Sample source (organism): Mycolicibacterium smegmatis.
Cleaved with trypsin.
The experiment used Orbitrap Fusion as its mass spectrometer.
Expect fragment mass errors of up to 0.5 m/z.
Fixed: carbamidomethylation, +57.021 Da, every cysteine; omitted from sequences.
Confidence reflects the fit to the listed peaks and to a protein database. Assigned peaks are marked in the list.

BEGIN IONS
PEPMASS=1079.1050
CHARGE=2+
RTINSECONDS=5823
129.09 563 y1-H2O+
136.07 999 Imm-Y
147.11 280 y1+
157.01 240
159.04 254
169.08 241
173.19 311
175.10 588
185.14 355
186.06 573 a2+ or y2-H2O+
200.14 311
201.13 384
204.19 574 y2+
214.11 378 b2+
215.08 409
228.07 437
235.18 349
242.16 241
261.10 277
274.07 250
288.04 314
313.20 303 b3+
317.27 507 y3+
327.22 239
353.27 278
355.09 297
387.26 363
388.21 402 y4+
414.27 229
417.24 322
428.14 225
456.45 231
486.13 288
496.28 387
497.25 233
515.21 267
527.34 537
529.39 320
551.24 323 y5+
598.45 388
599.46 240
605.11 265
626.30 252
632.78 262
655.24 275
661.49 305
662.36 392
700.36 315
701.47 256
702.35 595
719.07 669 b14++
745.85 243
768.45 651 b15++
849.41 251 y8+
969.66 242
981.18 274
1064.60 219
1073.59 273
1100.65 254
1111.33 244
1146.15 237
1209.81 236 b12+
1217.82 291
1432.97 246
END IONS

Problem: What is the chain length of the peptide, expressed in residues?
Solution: Residues: 21.

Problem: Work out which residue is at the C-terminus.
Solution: The residue is lysine (K).

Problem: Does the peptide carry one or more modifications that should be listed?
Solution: No modification to report.

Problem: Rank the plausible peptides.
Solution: NVVAAGLAERVEVQVAYAIGK - 99%

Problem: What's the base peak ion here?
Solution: What appears at m/z 136.07 is Imm-Y, namely the immonium ion of tyrosine.

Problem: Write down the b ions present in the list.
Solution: b2, b3, b12, b14 and b15.

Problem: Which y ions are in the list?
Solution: y1, y2, y3, y4, y5 and y8.